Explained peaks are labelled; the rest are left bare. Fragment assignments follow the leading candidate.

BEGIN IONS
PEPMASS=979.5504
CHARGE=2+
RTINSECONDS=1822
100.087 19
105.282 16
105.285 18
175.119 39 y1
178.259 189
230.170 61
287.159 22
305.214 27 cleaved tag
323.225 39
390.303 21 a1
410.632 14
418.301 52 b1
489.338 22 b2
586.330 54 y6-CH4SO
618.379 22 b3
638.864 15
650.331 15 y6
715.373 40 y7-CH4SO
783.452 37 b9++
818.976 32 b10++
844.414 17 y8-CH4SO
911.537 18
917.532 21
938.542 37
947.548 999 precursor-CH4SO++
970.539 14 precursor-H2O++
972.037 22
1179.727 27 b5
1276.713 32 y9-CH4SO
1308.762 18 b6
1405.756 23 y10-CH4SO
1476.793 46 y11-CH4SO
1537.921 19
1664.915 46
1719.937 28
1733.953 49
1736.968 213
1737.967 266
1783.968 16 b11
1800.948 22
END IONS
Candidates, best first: {"(tmtpro)-LAEK(tmtpro)EETGVAM(ox)R": "probable, 90%"}
Mods: a TMTpro tag on the N-terminus, a TMTpro tag on K4 and oxidation on M11
Molecular formula: C71[13C]14H146N18[15N]4O27S
Explained intensity: 58%
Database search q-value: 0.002
Measured neutral mass: 1957.086 Da
Stretches of unproven order: K4-E5, T7-V9

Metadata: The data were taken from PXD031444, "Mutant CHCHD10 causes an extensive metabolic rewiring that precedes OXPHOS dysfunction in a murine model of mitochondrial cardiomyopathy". This sample is of Mus musculus origin. Sample conditions: material: heart. enzyme=trypsin. Spectra were recorded on Orbitrap Fusion Lumos using HCD fragmentation.